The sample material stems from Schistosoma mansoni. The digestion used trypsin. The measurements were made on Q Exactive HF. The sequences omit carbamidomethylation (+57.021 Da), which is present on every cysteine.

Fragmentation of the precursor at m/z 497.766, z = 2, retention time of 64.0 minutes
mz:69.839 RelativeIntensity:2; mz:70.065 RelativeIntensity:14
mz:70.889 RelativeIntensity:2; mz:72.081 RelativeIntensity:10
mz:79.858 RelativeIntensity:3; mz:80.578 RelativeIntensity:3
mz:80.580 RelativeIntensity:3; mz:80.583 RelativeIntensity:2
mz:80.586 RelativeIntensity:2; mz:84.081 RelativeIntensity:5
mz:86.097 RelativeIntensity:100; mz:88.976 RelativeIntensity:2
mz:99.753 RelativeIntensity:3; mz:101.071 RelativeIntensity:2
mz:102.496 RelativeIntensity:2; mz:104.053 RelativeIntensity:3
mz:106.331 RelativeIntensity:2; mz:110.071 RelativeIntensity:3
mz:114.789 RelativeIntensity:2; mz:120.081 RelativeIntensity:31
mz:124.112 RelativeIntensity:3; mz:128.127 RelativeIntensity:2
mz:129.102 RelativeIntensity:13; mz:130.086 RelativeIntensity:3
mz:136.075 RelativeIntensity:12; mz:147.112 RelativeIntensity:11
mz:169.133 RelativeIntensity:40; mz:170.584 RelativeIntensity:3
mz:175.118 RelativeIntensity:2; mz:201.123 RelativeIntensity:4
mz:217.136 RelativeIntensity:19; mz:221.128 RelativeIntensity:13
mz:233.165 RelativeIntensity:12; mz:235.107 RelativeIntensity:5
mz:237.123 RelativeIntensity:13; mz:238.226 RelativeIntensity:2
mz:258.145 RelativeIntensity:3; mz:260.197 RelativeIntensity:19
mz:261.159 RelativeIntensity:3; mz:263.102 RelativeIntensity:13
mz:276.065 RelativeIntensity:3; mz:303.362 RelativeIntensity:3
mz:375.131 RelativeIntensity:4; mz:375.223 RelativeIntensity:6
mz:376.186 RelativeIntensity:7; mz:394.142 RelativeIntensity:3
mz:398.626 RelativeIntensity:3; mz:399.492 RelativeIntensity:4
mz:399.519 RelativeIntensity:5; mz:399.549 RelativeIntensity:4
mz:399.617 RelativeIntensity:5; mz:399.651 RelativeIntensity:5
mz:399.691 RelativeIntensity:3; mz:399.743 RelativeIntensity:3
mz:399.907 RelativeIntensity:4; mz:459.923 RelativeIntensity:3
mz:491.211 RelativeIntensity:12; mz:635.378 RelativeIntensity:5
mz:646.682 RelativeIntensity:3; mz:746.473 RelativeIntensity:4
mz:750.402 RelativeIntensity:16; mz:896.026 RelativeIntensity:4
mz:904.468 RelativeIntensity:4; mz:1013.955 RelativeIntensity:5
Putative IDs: {"LMDFIDIK": 0.95}
Modified residues: none
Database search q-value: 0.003
Protein match: Ras-associating domain-containing protein (A0A3Q0KQU8)
Location: 225-232
Protein's organism: Schistosoma mansoni
Labelled peaks:
- 84.081: imm(K-NH3)
- 86.097: imm(L/I)
- 104.053: imm(M)
- 120.081: imm(F)
- 129.102: y1-H2O
- 130.086: y1-NH3
- 147.112: y1
- 217.136: a2
- 233.165: internal FI-CO
- 235.107: internal DF-CO
- 260.197: y2
- 261.159: internal FI
- 263.102: internal DF
- 375.223: y3
- 376.186: internal DFI
- 394.142: internal MDF
- 491.211: internal DFID
- 635.378: y5
- 750.402: y6